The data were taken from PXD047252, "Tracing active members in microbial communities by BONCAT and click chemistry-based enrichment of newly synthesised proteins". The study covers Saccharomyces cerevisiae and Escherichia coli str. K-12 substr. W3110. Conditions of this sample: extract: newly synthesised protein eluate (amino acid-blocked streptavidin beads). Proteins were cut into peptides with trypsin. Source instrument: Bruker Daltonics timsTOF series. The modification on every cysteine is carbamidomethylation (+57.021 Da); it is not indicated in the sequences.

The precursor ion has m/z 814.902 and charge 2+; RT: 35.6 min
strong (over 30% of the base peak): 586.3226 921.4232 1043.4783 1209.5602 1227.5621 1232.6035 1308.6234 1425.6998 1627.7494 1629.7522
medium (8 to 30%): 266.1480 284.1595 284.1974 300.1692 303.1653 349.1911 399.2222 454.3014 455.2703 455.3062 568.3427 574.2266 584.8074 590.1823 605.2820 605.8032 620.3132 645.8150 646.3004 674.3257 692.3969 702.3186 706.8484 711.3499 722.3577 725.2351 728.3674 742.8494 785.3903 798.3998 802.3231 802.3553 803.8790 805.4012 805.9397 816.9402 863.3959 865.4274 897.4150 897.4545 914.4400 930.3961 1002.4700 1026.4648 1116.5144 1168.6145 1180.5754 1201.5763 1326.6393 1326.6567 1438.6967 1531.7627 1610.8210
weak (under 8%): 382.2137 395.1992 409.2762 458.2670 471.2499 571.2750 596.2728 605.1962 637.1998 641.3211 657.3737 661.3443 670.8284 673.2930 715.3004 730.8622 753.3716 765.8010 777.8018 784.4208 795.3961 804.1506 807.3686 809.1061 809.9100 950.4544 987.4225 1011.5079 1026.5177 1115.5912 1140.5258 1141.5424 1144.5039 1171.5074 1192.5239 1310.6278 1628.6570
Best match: QIVLNCGEEPSVVAN
Probability: 0.99
Theoretical neutral mass: 1627.7876 Da; Share of listed intensity explained: 34%; Cleavages seen: 10 of 14; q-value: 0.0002; Protein: Chaperonin GroEL (groEL, P0A6F7); Location: 453-467; Organism: Escherichia coli; Residues the ladder does not order: Q1-L4, A14-N15
Peak identities: 303.1653 y3, 586.3226 y6, 454.3014 b4, 568.3427 b5, 728.3674 b6, 785.3903 b7, 914.4400 b8, 1043.4783 b9, 1140.5258 b10, 1227.5621 b11, 1326.6393 b12, 1425.6998 b13, 471.2499 y5-H2O, 711.3499 b6-NH3, 897.4150 b8-NH3, 1026.4648 b9-NH3, 1209.5602 b11-H2O, 1308.6234 b12-H2O, 266.1480 int PSV-H2O, 284.1595 int PSV